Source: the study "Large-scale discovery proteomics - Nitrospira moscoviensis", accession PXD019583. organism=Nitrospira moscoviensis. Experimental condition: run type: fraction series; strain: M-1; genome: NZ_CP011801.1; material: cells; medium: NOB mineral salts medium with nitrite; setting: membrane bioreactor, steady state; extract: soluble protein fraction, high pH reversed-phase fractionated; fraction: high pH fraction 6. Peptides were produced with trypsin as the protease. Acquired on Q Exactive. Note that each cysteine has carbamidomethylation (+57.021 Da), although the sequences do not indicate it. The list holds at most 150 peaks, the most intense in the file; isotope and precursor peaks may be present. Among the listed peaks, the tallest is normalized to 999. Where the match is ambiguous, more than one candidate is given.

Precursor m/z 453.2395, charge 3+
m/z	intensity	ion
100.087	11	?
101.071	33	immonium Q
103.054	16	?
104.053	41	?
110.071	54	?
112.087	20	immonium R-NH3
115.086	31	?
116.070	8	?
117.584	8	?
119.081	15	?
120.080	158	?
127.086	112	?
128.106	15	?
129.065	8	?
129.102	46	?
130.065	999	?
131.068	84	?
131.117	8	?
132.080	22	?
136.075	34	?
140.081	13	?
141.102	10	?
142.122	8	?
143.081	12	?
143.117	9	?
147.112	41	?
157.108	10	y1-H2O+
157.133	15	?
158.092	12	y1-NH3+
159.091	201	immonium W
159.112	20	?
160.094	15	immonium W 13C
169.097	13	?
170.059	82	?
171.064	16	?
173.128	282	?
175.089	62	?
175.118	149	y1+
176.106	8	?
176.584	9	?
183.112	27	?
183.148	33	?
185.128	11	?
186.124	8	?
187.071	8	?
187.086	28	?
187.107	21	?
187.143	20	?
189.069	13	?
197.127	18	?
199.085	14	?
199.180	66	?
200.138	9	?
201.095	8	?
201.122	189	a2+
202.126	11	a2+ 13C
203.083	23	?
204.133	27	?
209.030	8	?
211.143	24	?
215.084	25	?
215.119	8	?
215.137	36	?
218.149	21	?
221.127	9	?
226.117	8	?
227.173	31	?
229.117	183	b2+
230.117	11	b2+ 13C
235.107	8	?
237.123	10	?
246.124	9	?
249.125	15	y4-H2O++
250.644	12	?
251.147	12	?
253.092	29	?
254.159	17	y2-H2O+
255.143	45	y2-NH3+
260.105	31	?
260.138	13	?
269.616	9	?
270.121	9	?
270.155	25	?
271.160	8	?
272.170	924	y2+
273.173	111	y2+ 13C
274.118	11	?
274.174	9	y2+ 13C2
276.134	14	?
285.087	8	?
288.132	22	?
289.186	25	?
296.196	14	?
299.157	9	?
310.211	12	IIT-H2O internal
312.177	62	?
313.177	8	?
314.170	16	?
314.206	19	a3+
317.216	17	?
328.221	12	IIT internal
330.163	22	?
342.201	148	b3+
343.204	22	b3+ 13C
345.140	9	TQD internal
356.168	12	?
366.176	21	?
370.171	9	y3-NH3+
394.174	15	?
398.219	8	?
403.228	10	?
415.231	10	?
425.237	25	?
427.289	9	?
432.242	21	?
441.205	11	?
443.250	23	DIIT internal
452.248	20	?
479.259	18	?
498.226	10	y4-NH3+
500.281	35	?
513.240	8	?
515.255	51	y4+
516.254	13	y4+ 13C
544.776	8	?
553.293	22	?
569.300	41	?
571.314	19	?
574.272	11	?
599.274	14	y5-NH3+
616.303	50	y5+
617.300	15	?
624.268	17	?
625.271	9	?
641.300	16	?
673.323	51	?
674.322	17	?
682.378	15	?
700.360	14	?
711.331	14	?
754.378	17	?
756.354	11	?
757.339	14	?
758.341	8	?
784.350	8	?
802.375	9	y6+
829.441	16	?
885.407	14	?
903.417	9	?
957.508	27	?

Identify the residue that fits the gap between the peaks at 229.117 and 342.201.
The residue mass of leucine or isoleucine (L/I) is 113.084, which matches the gap of 113.084.

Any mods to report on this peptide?
None to report.

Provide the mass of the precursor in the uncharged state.
Neutral mass = 3 × (m/z − 1.00728) = 1356.697 Da.

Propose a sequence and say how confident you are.
1) IDIITWTQDPR: 0.99
Apparently also in the isolation window: VSWDTAFTYAAK, charge 3, m/z 453.89; its peaks: 147.11 (y1+); 187.11 (b2+); 218.15 (y2+); 289.19 (y3+); 452.25 (y4+); 553.29 (y5+); 700.36 (y6+)